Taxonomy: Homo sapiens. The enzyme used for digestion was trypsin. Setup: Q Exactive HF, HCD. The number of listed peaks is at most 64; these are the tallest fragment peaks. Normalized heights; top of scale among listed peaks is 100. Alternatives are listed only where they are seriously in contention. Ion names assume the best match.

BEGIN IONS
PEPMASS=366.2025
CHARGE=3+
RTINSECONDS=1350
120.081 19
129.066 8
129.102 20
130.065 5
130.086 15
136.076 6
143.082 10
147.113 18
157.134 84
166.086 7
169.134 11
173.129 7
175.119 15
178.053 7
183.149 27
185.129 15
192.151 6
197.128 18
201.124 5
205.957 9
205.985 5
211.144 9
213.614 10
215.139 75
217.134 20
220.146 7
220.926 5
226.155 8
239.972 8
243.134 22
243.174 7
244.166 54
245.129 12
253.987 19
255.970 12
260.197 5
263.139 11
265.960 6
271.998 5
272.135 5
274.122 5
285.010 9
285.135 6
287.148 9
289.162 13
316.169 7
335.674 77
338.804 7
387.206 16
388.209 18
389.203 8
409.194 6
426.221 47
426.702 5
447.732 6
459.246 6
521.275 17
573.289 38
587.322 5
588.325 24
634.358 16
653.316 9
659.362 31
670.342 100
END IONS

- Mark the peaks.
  [(175.119, "y1 +R"), (289.162, "y2 +N"), (426.221, "y3 +H"), (213.614, "y3++"), (573.289, "y4 +F"), (287.148, "y4++"), (670.342, "y5 +P"), (335.674, "y5++"), (185.129, "b2 +AL"), (272.135, "y2-NH3"), (409.194, "y3-NH3"), (653.316, "y5-NH3"), (447.732, "y7-H2O++"), (157.134, "a2"), (183.149, "int(IP-CO)"), (211.144, "int(IP)"), (215.139, "int(LE-CO)"), (217.134, "int(PF-CO)"), (243.134, "int(LE)"), (245.129, "int(PF)"), (285.135, "int(FH)"), (120.081, "imm(F)")]

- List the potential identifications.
  ALEIPFHNR
Chance of being right: 99%
Lower-ranked matches: nothing close

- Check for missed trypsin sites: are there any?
  No missed cleavages.